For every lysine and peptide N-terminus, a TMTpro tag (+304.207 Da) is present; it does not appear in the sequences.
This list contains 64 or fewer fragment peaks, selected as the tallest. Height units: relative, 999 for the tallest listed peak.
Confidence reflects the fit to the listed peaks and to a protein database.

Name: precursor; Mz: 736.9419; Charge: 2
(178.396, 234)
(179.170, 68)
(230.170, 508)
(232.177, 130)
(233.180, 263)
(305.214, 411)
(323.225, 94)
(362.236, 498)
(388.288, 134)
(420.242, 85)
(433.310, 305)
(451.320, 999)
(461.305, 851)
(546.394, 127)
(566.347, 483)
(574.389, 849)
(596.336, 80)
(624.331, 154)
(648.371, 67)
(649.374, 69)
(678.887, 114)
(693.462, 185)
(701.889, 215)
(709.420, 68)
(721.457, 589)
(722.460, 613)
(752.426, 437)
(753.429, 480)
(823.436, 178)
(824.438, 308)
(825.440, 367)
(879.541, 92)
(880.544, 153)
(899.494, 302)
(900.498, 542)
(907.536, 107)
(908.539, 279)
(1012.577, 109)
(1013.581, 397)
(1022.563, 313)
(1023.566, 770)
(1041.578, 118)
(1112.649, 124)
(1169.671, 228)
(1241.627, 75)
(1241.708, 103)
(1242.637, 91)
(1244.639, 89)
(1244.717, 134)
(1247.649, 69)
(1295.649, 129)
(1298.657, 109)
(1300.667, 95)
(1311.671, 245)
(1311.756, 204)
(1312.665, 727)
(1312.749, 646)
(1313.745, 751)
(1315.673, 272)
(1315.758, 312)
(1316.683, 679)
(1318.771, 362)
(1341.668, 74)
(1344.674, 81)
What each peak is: 451.320 y1; 566.347 y2; 752.426 y3; 899.494 y4; 1012.577 y5; 362.236 b1; 461.305 b2; 574.389 b3; 721.457 b4; 907.536 b5; 1022.563 b6; 433.310 a2; 546.394 a3; 693.462 a4; 879.541 a5; 305.214 whole tag
Likeliest peptide: GVLFWDK (99%)
PTMs: only the fixed ones
Monoisotopic mass: 1471.8684 Da
Intensity explained: 36%
Cleavages seen: 6 of 6
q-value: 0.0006
Taxon: Saccharomyces cerevisiae
Measured neutral mass: 1471.869 Da
Residues whose order the peaks leave open: none

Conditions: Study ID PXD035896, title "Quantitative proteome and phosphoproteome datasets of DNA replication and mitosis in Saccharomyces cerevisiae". The biological source of the sample is Saccharomyces cerevisiae. The sample: strain: W303; material: cells; genotype: wild type; medium: YEPD (yeast extract, peptone, glucose); method: TMT isobaric labelling. Enzymatic digestion was performed using trypsin. The fragmentation method was HCD.